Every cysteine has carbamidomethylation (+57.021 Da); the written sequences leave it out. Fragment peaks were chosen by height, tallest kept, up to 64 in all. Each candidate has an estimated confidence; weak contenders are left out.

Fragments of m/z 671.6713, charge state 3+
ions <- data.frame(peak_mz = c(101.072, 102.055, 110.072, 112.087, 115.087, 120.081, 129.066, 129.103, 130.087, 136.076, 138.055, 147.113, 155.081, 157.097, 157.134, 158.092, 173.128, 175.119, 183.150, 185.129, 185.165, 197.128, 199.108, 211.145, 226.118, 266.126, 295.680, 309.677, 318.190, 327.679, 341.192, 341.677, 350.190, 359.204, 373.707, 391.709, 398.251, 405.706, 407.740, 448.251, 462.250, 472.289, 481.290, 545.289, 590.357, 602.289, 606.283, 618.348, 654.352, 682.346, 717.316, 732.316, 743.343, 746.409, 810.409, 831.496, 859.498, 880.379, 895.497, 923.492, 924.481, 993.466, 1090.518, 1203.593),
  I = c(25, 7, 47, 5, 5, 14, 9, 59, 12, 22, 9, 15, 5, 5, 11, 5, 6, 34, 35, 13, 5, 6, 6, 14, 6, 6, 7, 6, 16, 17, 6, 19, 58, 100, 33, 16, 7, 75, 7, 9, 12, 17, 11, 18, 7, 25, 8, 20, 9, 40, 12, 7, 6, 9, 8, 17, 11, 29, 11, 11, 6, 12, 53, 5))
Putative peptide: RQLM[+15.9949]HQLPIYDQDPSR
Conf.: 0.99
Bonds covered: 11 of 15
Measured neutral mass: 2011.992 Da
Residues the ladder does not order: R1-L3, Q12-D13, P14-S15
Assignments: 175.119 = y1+ | 359.204 = y3+ | 602.289 = y5+ | 717.316 = y6+ | 880.379 = y7+ | 993.466 = y8+ | 1090.518 = y9+ | 1203.593 = y10+ | 398.251 = b3+ | 545.289 = b4+ | 682.346 = b5+ | 341.677 = b5++ | 810.409 = b6+ | 405.706 = b6++ | 923.492 = b7+ | 462.250 = b7++ | 158.092 = y1-NH3+ | 341.192 = y3-H2O+ | 481.290 = b4-CH4SO+ | 618.348 = b5-CH4SO+ | 746.409 = b6-CH4SO+ | 654.352 = a5+ | 895.497 = a7+ | 183.150 = internal LP-CO | 211.145 = internal LP | 266.126 = internal HQ | 732.316 = internal PIYDQD | 101.072 = Q immonium | 110.072 = H immonium | 112.087 = R-NH3 immonium | 136.076 = Y immonium

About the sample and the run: The sample was prepared from Homo sapiens. Digestion was done with trypsin. Tandem mass spectra were obtained by HCD.